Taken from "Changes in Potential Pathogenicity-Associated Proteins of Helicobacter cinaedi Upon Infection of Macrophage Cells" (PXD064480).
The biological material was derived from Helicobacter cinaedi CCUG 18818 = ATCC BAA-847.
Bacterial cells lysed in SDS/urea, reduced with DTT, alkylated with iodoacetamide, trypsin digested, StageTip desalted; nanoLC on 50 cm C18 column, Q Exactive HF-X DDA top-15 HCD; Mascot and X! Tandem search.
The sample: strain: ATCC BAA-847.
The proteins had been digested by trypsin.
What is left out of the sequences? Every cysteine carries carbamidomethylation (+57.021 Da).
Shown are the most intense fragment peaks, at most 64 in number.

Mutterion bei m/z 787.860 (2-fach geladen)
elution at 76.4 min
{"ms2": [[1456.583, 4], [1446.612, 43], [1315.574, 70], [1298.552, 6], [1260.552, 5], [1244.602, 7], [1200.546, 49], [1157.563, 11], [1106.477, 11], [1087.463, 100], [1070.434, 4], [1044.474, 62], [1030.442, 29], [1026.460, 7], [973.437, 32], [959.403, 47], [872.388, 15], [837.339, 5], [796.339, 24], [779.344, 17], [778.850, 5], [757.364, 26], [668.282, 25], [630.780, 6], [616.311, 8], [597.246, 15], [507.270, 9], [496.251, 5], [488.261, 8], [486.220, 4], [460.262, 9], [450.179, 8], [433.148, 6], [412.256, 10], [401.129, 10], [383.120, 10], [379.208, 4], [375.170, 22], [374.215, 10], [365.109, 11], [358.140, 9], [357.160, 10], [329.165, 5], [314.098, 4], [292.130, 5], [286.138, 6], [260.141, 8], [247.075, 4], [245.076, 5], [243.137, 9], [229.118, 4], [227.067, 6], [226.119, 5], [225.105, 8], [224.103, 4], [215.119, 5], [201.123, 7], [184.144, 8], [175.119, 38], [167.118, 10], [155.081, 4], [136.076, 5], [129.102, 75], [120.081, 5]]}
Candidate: KMDLGAYQAFCDR (prob. 0.99)
Formula: C67H103N19O21S2; Backbone bonds with an ion: 11 of 12; Observed mass: 1573.705 Da; Order not fixed by the main ion series: C11-D12
Marked peaks:
Imm-F	120.081
Imm-Y	136.076
y1	175.119
DL-CO internal	201.123
DL internal	229.118
MD internal	247.075
b2	260.141
DLG internal	286.138
YQ internal	292.130
b3-H2O	357.160
b3-NH3	358.140
b3	375.170
y3-NH3	433.148
y3	450.179
y4	597.246
b6	616.311
y5	668.282
precursor-H2O²⁺	778.850
precursor-NH3²⁺	779.344
y6	796.339
y7	959.403
y8	1030.442
y9-NH3	1070.434
y9	1087.463
y10	1200.546
y11-NH3	1298.552
y11	1315.574
y12	1446.612
Likely co-fragmented peptide: EDSSIATDSYGAFGR (2+), giving b2 245.076, y3 379.208, y5 507.270, y7 757.364, y8 872.388, y9 973.437, y10 1044.474, y11 1157.563